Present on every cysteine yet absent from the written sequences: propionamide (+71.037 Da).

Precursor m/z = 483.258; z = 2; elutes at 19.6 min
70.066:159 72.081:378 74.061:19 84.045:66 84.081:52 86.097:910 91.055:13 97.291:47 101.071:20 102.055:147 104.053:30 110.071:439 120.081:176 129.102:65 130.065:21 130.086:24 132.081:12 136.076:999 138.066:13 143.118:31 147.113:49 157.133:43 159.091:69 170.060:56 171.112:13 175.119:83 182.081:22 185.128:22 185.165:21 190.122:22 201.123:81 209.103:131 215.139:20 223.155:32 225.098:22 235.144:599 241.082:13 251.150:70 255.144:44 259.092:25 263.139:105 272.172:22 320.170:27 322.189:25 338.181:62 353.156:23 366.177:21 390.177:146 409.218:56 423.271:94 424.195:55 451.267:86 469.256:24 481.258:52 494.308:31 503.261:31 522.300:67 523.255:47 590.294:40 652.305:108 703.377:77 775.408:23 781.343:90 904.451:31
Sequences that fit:
1) YVLSLHAY - 60%
2) anything else - 40%
Peak assignments: 182.081 is y(1), 390.177 is y(3), 503.261 is y(4), 590.294 is y(5), 703.377 is y(6), 263.139 is b(2), 235.144 is a(2), 201.123 is int. LS, 209.103 is int. HA, 223.155 is int. LH-28, 251.150 is int. LH, 320.170 is int. SLH-18, 322.189 is int. LHA, 338.181 is int. SLH, 409.218 is int. SLHA, 451.267 is int. LSLH, 72.081 is Imm-V, 86.097 is Imm-L/I, 110.071 is Imm-H, 136.076 is Imm-Y

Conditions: The sample comes from Homo sapiens. Sample details: material: cerebral thrombus; clinical group: acute ischemic stroke with large vessel occlusion; treatment: mechanical thrombectomy; extract: gel portion 130-40 kDa, in-gel tryptic digest. Protein digestion was performed with trypsin. The instrument in this experiment was Q Exactive; ions were fragmented by HCD.